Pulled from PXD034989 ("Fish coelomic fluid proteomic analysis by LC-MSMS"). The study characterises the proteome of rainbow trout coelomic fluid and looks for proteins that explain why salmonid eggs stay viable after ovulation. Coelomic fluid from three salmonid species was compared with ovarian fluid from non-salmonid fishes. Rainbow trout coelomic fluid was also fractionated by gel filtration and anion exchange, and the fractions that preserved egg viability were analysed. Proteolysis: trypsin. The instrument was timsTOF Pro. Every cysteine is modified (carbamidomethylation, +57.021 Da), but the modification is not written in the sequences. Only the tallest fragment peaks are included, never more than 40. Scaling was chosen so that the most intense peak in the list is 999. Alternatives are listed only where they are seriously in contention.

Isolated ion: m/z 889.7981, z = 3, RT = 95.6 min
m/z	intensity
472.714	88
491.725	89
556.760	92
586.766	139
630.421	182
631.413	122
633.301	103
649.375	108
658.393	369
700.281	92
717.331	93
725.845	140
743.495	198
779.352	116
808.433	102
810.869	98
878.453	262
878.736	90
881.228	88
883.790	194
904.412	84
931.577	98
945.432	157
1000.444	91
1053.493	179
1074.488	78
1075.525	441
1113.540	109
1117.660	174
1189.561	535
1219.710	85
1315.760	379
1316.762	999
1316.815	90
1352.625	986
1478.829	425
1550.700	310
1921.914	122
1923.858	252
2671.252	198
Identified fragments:
b9-H2O^2	472.714
b11-NH3^2	586.766
y6	630.421
y12-H2O^2	649.375
y12^2	658.393
y7	743.495
b15-NH3^2	810.869
parent-H2O^3	883.790
b10	1075.525
y10	1117.660
b11	1189.561
y12	1315.760
b12	1352.625
y13	1478.829
b14	1550.700
Match: KPDGSYGAWLNYPTSTWLTALVVK
Confidence: 0.90
Theoretical neutral mass: 2666.3744 Da; Matched intensity: 54%; Cleavages seen: 6 of 23; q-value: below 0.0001; Measured neutral mass: 2666.372 Da